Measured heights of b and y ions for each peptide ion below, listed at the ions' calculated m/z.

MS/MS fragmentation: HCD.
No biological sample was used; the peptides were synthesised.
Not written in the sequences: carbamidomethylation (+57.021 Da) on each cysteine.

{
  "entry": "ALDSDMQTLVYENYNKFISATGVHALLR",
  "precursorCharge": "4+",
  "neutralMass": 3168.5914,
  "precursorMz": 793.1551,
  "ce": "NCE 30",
  "mz": [175.1190, 185.1284, 288.2030, 300.1554, 305.1952, 383.2401, 387.1874, 401.2871, 433.7640, 469.2825, 472.3242, 502.2144, 512.7985, 569.3406, 602.0003, 609.3831, 633.2549, 642.8748, 645.0145, 699.3690, 708.4515, 732.3918, 763.9437, 765.4730, 770.0865, 803.7690, 846.4552, 862.3611, 866.5207, 890.1354, 902.4968, 928.4777, 937.5578, 957.4883, 967.0181, 995.8307, 1024.5898, 1048.5498, 1098.0840, 1137.6738, 1154.6261, 1205.1499, 1284.7423],
  "intensity": [0.16, 1.00, 0.07, 0.46, 0.16, 0.03, 0.11, 0.05, 0.06, 0.04, 0.12, 0.19, 0.18, 0.08, 0.05, 0.26, 0.09, 0.08, 0.09, 0.36, 0.07, 0.31, 0.07, 0.25, 0.19, 0.51, 0.23, 0.06, 0.21, 0.21, 0.23, 0.18, 0.16, 0.28, 0.25, 0.27, 0.45, 0.71, 0.57, 0.09, 0.23, 0.26, 0.06],
  "ann": ["y1", "b2", "y2", "b3", "y5^2", "y7^2", "b4", "y3", "y8^2", "y9^2", "y4", "b5", "y10^2", "y11^2", "y16^3", "y5", "b6", "y12^2", "y17^3", "y18^3", "y6", "y19^3", "y14^2", "y7", "y20^3", "y21^3", "y22^3", "b8", "y8", "y23^3", "y16^2", "y24^3", "y9", "y25^3", "y17^2", "y26^3", "y10", "y18^2", "y19^2", "y11", "y20^2", "y21^2", "y12"]
}

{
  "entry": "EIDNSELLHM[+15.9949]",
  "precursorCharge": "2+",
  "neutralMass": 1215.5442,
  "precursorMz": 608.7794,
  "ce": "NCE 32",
  "mz": [166.0532, 243.1339, 303.1122, 416.1962, 529.2803, 559.2358, 658.3229, 745.3549, 859.3978, 974.4247],
  "intensity": [0.36, 0.13, 1.00, 0.43, 0.40, 0.10, 0.21, 0.33, 0.18, 0.52],
  "ann": ["y1", "b2", "y2", "y3", "y4", "b5", "y5", "y6", "y7", "y8"]
}

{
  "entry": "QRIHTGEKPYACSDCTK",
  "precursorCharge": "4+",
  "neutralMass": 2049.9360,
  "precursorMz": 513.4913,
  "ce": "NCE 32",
  "mz": [147.1128, 248.1605, 268.1586, 285.1670, 318.6824, 385.6440, 398.2510, 404.2158, 408.1911, 411.7145, 427.8948, 475.7620, 481.2383, 506.2184, 510.2490, 523.2181, 535.3099, 548.5914, 551.2206, 610.2501, 615.2681, 641.6331, 708.3001, 721.3539, 758.8240, 770.2808, 822.4217, 841.3179, 1101.4340],
  "intensity": [0.58, 0.16, 0.51, 0.14, 0.36, 0.32, 0.15, 0.22, 0.47, 0.30, 0.14, 0.21, 0.15, 0.19, 0.16, 0.34, 0.54, 0.30, 0.21, 1.00, 0.34, 0.13, 0.43, 0.30, 0.60, 0.94, 0.50, 0.50, 0.28],
  "ann": ["y1", "y2", "b4^2", "b2", "b5^2", "y6^2", "b3", "b10^3", "y3", "b7^2", "b11^3", "b8^2", "b12^3", "y13^3", "b13^3", "y4", "b4", "b14^3", "y9^2", "y5", "y10^2", "y16^3", "y12^2", "b12^2", "y13^2", "y6", "b7", "y7", "y9"]
}

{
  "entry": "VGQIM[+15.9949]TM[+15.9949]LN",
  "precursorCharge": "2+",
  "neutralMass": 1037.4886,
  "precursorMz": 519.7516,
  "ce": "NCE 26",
  "mz": [133.0608, 246.1448, 285.1557, 494.2279, 545.2752, 641.2633, 646.3229, 793.3583, 906.4423],
  "intensity": [1.00, 0.29, 0.41, 0.22, 0.18, 0.17, 0.20, 0.47, 0.21],
  "ann": ["y1", "y2", "b3", "y4", "b5", "y5", "b6", "b7", "b8"]
}

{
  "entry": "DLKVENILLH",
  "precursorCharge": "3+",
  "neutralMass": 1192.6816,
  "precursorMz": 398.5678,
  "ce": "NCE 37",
  "mz": [156.0768, 229.1183, 269.1608, 357.2133, 382.2449, 456.2816, 585.3243, 699.3672],
  "intensity": [1.00, 0.06, 0.26, 0.04, 0.13, 0.08, 0.04, 0.02],
  "ann": ["y1", "b2", "y2", "b3", "y3", "b4", "b5", "b6"]
}

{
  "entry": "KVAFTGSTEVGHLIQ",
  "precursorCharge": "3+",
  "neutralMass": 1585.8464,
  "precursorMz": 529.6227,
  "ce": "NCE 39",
  "mz": [147.0764, 228.1707, 260.1605, 299.2078, 373.2445, 396.7162, 446.2762, 510.3035, 547.3239, 567.3250, 604.3453, 607.8118, 666.3933, 691.3774, 792.4250, 795.4359, 921.4677, 1020.5360, 1077.5575],
  "intensity": [1.00, 0.10, 0.10, 0.10, 0.02, 0.12, 0.12, 0.07, 0.08, 0.17, 0.15, 0.14, 0.13, 0.09, 0.05, 0.03, 0.11, 0.05, 0.20],
  "ann": ["y1", "b2", "y2", "b3", "y3", "b8^2", "b4", "y4", "b5", "y5", "b6", "b12^2", "y6", "b7", "b8", "y7", "b9", "b10", "b11"]
}

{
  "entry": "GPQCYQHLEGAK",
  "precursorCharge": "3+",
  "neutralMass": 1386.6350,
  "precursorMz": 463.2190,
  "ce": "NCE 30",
  "mz": [147.1128, 155.0815, 218.1499, 275.1714, 283.1401, 327.6821, 404.2140, 473.2431, 517.2980, 553.2584, 654.3569, 782.4155],
  "intensity": [1.00, 0.78, 0.19, 0.40, 0.17, 0.14, 0.21, 0.17, 0.34, 0.55, 0.46, 0.17],
  "ann": ["y1", "b2", "y2", "y3", "b3", "y6^2", "y4", "y8^2", "y5", "y9^2", "y6", "y7"]
}

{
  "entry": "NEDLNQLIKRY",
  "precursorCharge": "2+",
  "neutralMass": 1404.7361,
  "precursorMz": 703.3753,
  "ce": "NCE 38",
  "mz": [182.0812, 244.0928, 338.1823, 346.7263, 359.1198, 410.7556, 466.2773, 467.7771, 472.2038, 524.3191, 579.3613, 581.8326, 586.2467, 646.3539, 692.4454, 714.3053, 820.5040, 827.3893, 934.5469, 1047.6310, 1162.6578, 1291.7004],
  "intensity": [0.02, 1.00, 0.51, 0.01, 0.90, 0.02, 0.54, 0.09, 0.10, 0.10, 0.57, 0.07, 0.05, 0.04, 0.55, 0.05, 0.43, 0.02, 0.76, 0.32, 0.45, 0.03],
  "ann": ["y1", "b2", "y2", "y5^2", "b3", "y6^2", "y3", "y7^2", "b4", "y8^2", "y4", "y9^2", "b5", "y10^2", "y5", "b6", "y6", "b7", "y7", "y8", "y9", "y10"]
}

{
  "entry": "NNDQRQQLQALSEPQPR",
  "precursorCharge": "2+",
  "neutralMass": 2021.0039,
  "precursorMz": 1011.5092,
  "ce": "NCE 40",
  "mz": [175.1190, 229.0931, 272.1717, 344.1201, 400.2303, 472.1786, 497.2831, 499.2441, 563.2734, 598.7920, 626.3256, 628.2798, 713.3577, 756.3383, 775.9235, 826.4418, 839.9528, 884.3969, 897.4663, 897.4789, 997.4810, 1025.5375, 1125.5396, 1138.6215, 1196.5767, 1266.6801, 1309.6608, 1394.7386, 1396.6927, 1525.7354],
  "intensity": [0.15, 0.10, 0.34, 0.10, 0.03, 0.03, 1.00, 0.04, 0.04, 0.03, 0.04, 0.12, 0.16, 0.06, 0.04, 0.12, 0.47, 0.06, 0.20, 0.20, 0.09, 0.19, 0.07, 0.15, 0.05, 0.10, 0.03, 0.12, 0.03, 0.10],
  "ann": ["y1", "b2", "y2", "b3", "y3", "b4", "y4", "b8^2", "b9^2", "b10^2", "y5", "b5", "y6", "b6", "y13^2", "y7", "y14^2", "b7", "y15^2", "y8", "b8", "y9", "b9", "y10", "b10", "y11", "b11", "y12", "b12", "b13"]
}

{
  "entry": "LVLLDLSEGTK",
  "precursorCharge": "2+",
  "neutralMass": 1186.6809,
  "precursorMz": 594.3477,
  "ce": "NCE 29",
  "mz": [147.1128, 213.1598, 248.1605, 305.1819, 326.2438, 431.7295, 434.2245, 439.3279, 488.2715, 521.2566, 537.8057, 554.3548, 634.3406, 667.4389, 749.3676, 862.4517, 975.5357, 1074.6041],
  "intensity": [0.01, 0.60, 0.01, 0.06, 0.20, 0.01, 0.04, 0.01, 0.04, 0.10, 0.01, 0.01, 0.14, 0.01, 0.51, 0.49, 1.00, 0.07],
  "ann": ["y1", "b2", "y2", "y3", "b3", "y8^2", "y4", "b4", "y9^2", "y5", "y10^2", "b5", "y6", "b6", "y7", "y8", "y9", "y10"]
}

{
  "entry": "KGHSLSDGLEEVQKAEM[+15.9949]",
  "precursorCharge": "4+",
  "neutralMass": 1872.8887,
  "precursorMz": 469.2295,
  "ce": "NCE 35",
  "mz": [162.0949, 166.0532, 186.1237, 205.6110, 262.1530, 295.0958, 305.6690, 311.6469, 323.1826, 361.1811, 363.1825, 366.1329, 391.6932, 410.2146, 448.2352, 494.2279, 512.7565, 577.2778, 610.3307, 622.2865, 626.8120, 721.3549, 725.3577, 782.3792, 790.4073, 850.3975, 895.4632, 1024.5059, 1153.5483],
  "intensity": [0.01, 0.73, 0.04, 0.02, 0.02, 0.10, 0.07, 0.05, 0.12, 0.09, 0.14, 0.13, 1.00, 0.08, 0.69, 0.46, 0.57, 0.22, 0.05, 0.51, 0.01, 0.18, 0.08, 0.52, 0.02, 0.06, 0.28, 0.14, 0.04],
  "ann": ["b3^2", "y1", "b2", "b4^2", "b5^2", "y2", "b6^2", "y5^2", "b3", "y6^2", "b7^2", "y3", "b8^2", "b4", "b9^2", "y4", "b10^2", "b11^2", "b6", "y5", "b12^2", "y6", "b7", "b8", "b15^2", "y7", "b9", "b10", "b11"]
}

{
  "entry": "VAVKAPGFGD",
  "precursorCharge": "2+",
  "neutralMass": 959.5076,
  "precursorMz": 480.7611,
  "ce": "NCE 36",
  "mz": [134.0448, 171.1128, 191.0663, 270.1812, 338.1347, 395.1561, 469.3133, 492.2089, 563.2460, 623.3875, 691.3409, 770.4559, 790.4094, 827.4774, 861.4465],
  "intensity": [0.42, 0.32, 0.38, 0.04, 0.09, 0.04, 0.10, 1.00, 0.24, 0.13, 0.13, 0.02, 0.09, 0.01, 0.07],
  "ann": ["y1", "b2", "y2", "b3", "y3", "y4", "b5", "y5", "y6", "b7", "y7", "b8", "y8", "b9", "y9"]
}

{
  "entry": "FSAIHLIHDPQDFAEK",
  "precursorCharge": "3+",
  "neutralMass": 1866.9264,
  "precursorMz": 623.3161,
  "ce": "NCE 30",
  "mz": [147.1128, 235.1077, 276.1554, 306.1448, 417.7032, 460.2610, 494.2609, 517.7745, 543.7462, 556.2878, 600.2882, 630.3302, 656.8303, 669.3719, 687.8437, 725.3597, 761.3779, 781.9017, 796.8964, 817.4203, 834.3992, 860.9363, 949.4261, 1034.5417, 1086.4851, 1199.5691],
  "intensity": [0.39, 0.25, 0.10, 0.19, 0.40, 0.11, 0.19, 0.47, 0.19, 0.13, 0.11, 0.08, 0.22, 0.16, 0.33, 0.64, 0.11, 0.27, 0.13, 0.39, 1.00, 0.59, 0.25, 0.16, 0.21, 0.11],
  "ann": ["y1", "b2", "y2", "b3", "y7^2", "b8^2", "y4", "b9^2", "y9^2", "b5", "y10^2", "b11^2", "y11^2", "b6", "b12^2", "y12^2", "b13^2", "y13^2", "b14^2", "y14^2", "y7", "y15^2", "y8", "b9", "y9", "y10"]
}

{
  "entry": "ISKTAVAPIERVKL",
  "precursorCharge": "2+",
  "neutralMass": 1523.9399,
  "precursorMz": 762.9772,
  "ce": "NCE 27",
  "mz": [201.1234, 260.1969, 329.2183, 430.2660, 501.3031, 515.3664, 598.8717, 600.3715, 633.3824, 644.4090, 662.9192, 671.4086, 697.4299, 706.4352, 757.4930, 854.5458, 881.5455, 925.5829, 1010.5881, 1024.6514, 1095.6885, 1196.7361, 1265.7576, 1324.8311],
  "intensity": [0.02, 0.06, 0.15, 0.18, 0.16, 0.05, 0.03, 0.26, 0.03, 0.04, 0.34, 0.30, 0.32, 0.34, 0.02, 1.00, 0.01, 0.91, 0.01, 0.47, 0.41, 0.47, 0.03, 0.02],
  "ann": ["b2", "y2", "b3", "b4", "b5", "y4", "y11^2", "b6", "b12^2", "y5", "y12^2", "b7", "b13^2", "y13^2", "y6", "y7", "b9", "y8", "b10", "y9", "y10", "y11", "b12", "y12"]
}